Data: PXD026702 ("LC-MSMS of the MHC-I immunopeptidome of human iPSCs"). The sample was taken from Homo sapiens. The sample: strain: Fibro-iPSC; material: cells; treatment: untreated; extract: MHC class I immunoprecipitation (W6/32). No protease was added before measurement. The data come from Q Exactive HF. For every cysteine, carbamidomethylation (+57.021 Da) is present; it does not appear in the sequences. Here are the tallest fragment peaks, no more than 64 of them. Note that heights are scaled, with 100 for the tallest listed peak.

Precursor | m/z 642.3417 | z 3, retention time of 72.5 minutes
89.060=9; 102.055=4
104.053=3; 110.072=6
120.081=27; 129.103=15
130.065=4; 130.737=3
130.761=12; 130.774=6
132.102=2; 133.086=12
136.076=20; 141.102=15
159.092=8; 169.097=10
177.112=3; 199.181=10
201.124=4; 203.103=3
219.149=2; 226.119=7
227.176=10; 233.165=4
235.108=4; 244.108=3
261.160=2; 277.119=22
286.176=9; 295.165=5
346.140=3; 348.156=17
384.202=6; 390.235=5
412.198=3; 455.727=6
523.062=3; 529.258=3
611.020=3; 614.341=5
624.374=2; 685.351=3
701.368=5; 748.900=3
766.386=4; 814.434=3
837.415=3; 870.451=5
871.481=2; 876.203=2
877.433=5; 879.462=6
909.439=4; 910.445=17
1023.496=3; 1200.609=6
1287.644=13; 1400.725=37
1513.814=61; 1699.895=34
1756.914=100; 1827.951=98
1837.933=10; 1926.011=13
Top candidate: PAGWILSHLETYRRPE, strong
PTMs: none | Calculated monoisotopic mass: 1923.9955 Da | Matched intensity: 63% | Cleavages seen: 7 of 15 | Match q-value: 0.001 | From protein: Cytochrome c oxidase subunit 8A, mitochondrial (COX8A, P10176) | Order not shown by the fragments: H8-E16
Matched peaks:
102.055: immonium E
110.072: immonium H
136.076: immonium Y
141.102: a2
159.092: immonium W
169.097: b2
199.181: int. IL-CO
201.124: int. LS
226.119: b3
227.176: int. IL
244.108: int. GW
384.202: a4
412.198: b4
748.900: y12-NH3²⁺
870.451: y14-NH3²⁺
1200.609: y9
1287.644: y10
1400.725: y11
1513.814: y12
1699.895: y13
1756.914: y14
1827.951: y15